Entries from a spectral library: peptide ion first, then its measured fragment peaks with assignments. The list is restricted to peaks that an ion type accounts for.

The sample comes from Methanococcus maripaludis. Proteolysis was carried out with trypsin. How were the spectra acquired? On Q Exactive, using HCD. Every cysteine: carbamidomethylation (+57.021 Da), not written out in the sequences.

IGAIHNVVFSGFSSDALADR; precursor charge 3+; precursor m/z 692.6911
'834.396': 100 "y(8)"
'747.364': 67 "y(7)"
'545.305': 64 "y(5)"
'705.405': 48 "b(7)"
'804.474': 47 "b(8)"
'660.332': 43 "y(6)"
'175.119': 39 "y(1)"
'1038.483': 31 "y(10)"
'474.268': 30 "y(4)"
'1125.519': 27 "y(11)"
'361.183': 25 "y(3)"
'1095.596': 24 "b(11)"
'981.465': 20 "y(9)"
'606.336': 18 "b(6)"
'1272.588': 16 "y(12)"
'951.544': 16 "b(9)"
'1077.586': 13 "b(11)-H2O"
'677.411': 11 "a(7)"
'235.108': 11 "internal-FS"
'274.119': 10 "internal-FSG-H2O"
'207.113': 10 "internal-FS-CO"
'292.130': 10 "internal-FSG"
'492.294': 9 "b(5)"
'290.146': 8 "y(2)"
'217.098': 7 "internal-FS-H2O"
'450.247': 7 "internal-HNVV"
'776.479': 7 "a(8)"
'353.206': 6 "b(7)++"
'816.386': 6 "y(8)-H2O"
'252.110': 6 "internal-HN"
'351.179': 6 "internal-HNV"
Conf.: secure

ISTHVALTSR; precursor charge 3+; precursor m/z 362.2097
'86.097': 100 "imm(L/I)"
'547.321': 49 "y(5)"
'646.390': 35 "y(6)"
'110.072': 30 "imm(H)"
'392.228': 27 "y(7)++"
'326.147': 19 "internal-STH"
'476.284': 11 "y(4)"
'486.268': 11 "y(9)++"
'209.140': 9 "internal-HV-CO"
'237.135': 9 "internal-HV"
'308.136': 7 "internal-STH-H2O"
'175.119': 7 "y(1)"
'239.114': 7 "internal-TH"
'425.215': 6 "internal-STHV"
'783.449': 5 "y(7)"
'442.752': 4 "y(8)++"
'338.183': 3 "internal-THV"
'173.129': 3 "a(2)"
'161.093': 3 "internal-ST-CO"
'346.173': 3 "y(3)-NH3"
'262.152': 3 "y(2)"
'158.093': 2 "y(1)-NH3"
'189.088': 2 "internal-ST"
'245.125': 2 "y(2)-NH3"
'439.232': 2 "b(4)"
'201.124': 2 "b(2)"
'411.236': 2 "a(4)"
Conf.: secure